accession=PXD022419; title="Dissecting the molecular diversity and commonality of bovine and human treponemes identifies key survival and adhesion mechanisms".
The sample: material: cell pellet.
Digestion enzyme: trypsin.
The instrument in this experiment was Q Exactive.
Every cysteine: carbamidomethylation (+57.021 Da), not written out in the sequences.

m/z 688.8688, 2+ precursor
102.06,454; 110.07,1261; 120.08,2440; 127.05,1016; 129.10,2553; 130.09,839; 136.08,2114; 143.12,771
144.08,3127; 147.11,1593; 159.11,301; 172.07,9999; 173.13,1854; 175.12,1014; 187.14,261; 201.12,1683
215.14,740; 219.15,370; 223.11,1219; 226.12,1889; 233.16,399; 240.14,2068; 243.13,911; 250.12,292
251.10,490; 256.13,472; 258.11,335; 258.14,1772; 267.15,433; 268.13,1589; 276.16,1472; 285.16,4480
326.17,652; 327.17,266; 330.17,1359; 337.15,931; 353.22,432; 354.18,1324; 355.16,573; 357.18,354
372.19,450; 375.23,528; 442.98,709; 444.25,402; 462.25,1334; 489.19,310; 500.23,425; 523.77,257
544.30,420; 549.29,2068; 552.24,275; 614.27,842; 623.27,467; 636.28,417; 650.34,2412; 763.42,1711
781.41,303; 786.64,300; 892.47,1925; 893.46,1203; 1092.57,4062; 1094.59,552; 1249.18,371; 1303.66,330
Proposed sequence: NGISIELTSSVEK (secure)
Modified residues: none
Elemental formula: C58H101N15O23
Calculated monoisotopic mass: 1375.7195 Da
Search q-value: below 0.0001
Precursor neutral mass: 1375.723 Da
Fragment ions:
102.06	immonium E
129.10	y1-H2O+
130.09	y1-NH3+
144.08	a2+
147.11	y1+
172.07	b2+
173.13	internal IS-CO
187.14	internal LT-CO
201.12	internal IS
215.14	internal LT
243.13	internal IE
258.14	y2-H2O+
267.15	b3-H2O+
268.13	b3-NH3+
276.16	y2+
285.16	b3+
330.17	internal SIE
354.18	b4-H2O+
355.16	b4-NH3+
372.19	b4+
375.23	y3+
444.25	y4-H2O+
462.25	y4+
549.29	y5+
650.34	y6+
763.42	y7+
892.47	y8+
1092.57	y10+